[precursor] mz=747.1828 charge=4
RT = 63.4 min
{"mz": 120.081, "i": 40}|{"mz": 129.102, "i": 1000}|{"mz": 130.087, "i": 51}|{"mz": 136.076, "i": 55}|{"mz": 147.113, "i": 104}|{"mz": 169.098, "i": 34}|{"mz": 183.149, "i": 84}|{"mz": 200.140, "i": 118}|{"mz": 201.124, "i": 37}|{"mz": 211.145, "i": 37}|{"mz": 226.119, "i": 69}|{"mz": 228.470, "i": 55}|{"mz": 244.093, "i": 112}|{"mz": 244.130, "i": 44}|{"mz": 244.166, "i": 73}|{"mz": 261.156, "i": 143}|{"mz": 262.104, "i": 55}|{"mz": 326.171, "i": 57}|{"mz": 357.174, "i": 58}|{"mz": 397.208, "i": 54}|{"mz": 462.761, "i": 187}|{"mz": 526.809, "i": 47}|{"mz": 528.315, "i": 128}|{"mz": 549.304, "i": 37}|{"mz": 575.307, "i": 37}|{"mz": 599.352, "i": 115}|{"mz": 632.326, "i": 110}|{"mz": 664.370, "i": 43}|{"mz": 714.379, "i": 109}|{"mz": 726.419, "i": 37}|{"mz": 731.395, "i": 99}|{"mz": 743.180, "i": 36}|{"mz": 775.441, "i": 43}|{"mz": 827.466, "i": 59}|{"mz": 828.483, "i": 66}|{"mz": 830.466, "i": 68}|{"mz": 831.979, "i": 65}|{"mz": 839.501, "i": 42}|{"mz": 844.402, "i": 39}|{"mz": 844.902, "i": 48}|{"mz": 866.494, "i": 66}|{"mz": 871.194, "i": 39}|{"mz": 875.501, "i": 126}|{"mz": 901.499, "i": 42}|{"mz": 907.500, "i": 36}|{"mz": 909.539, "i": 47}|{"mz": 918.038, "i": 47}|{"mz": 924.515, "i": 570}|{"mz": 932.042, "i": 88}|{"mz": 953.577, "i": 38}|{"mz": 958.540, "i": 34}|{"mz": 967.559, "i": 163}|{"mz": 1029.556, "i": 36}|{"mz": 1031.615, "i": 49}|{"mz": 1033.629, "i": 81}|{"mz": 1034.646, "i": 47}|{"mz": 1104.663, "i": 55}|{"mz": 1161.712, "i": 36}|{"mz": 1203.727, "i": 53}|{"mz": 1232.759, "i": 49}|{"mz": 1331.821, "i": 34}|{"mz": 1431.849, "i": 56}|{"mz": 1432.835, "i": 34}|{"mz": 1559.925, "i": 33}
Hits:
1) SSSLKEVVAGAPRPGLLSLAKPLDAPAVNK (very high)
Precursor error: -0.1 ppm; Backbone bonds with an ion: 19 of 29; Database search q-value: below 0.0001
Explained peaks: 129.102 [y1-18] | 130.087 [y1-17] | 147.113 [y1] | 169.098 [internal AP] | 183.149 [internal PL-28] | 200.140 [internal AK] | 201.124 [internal SL] | 211.145 [internal PL] | 226.119 [internal GAP] | 244.093 [b3-18] | 244.130 [y2-17] | 261.156 [y2] | 262.104 [b3] | 326.171 [internal PLD] | 357.174 [b4-18] | 397.208 [internal PLDA] | 462.761 [y9^2] | 526.809 [y10^2] | 528.315 [y5] | 599.352 [y6] | 632.326 [b6] | 714.379 [y7] | 731.395 [b7] | 775.441 [b16^2] | 827.466 [y8] | 828.483 [y25^3] | 830.466 [b8] | 831.979 [b17^2] | 866.494 [b18-18^2] | 875.501 [b18^2] | 901.499 [b9] | 907.500 [y9-17] | 924.515 [y9] | 932.042 [b19^2] | 967.559 [b20^2] | 1029.556 [b11] | 1031.615 [b21^2]

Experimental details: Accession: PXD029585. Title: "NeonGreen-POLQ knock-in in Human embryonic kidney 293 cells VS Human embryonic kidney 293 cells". Species: Homo sapiens. The sample: strain: HEK-293T; material: nuclear extract; extract: mNeonGreen-Trap immunoprecipitation. The protease used was trypsin. Acquired on Orbitrap Exploris 480 with HCD.